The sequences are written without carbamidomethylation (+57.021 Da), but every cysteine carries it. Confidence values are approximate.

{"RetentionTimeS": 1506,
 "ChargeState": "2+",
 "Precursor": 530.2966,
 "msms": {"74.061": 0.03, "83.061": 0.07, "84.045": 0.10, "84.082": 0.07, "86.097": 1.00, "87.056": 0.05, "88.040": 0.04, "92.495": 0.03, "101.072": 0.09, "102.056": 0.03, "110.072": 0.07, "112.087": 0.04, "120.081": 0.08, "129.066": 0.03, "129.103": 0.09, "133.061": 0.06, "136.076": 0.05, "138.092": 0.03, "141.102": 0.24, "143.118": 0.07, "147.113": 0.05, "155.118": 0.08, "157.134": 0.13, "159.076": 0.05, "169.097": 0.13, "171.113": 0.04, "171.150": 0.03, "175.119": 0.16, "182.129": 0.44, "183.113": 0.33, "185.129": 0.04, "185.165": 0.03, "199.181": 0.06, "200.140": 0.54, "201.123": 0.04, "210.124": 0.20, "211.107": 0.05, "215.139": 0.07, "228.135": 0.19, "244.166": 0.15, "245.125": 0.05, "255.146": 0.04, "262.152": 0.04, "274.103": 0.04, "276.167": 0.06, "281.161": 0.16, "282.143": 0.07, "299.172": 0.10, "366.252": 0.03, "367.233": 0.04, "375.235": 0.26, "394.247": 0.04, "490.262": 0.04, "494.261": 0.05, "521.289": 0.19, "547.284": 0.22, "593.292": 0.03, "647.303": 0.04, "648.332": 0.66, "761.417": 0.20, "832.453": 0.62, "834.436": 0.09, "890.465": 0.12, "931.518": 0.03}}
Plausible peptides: {"QVAITGDISR": "99%"}
Mods: none
Calculated monoisotopic mass: 1058.5720 Da
Cleavages seen: 9 of 9
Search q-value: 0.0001
Order taken from the database: none
Explained peaks: imm(T) at 74.061 | imm(Q-NH3) at 84.045 | imm(L/I) at 86.097 | imm(D) at 88.040 | a1 at 101.072 | imm(R-NH3) at 112.087 | int. VA-CO at 143.118 | int. AI-CO at 157.134 | int. TG at 159.076 | int. VA at 171.113 | y1 at 175.119 | int. IS-H2O at 183.113 | int. AI at 185.129 | a2 at 200.140 | int. IS at 201.123 | b2-H2O at 210.124 | b2-NH3 at 211.107 | int. IT at 215.139 | b2 at 228.135 | y2-NH3 at 245.125 | y2 at 262.152 | int. TGD at 274.103 | b3-H2O at 281.161 | b3-NH3 at 282.143 | b3 at 299.172 | y3 at 375.235 | b4-H2O at 394.247 | y4 at 490.262 | precursor-H2O 2+ at 521.289 | y5 at 547.284 | y6 at 648.332 | y7 at 761.417 | y8 at 832.453 | y9 at 931.518

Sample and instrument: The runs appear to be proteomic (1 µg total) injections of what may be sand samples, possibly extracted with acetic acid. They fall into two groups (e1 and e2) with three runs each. The digest was prepared with trypsin. Fragmentation used: HCD.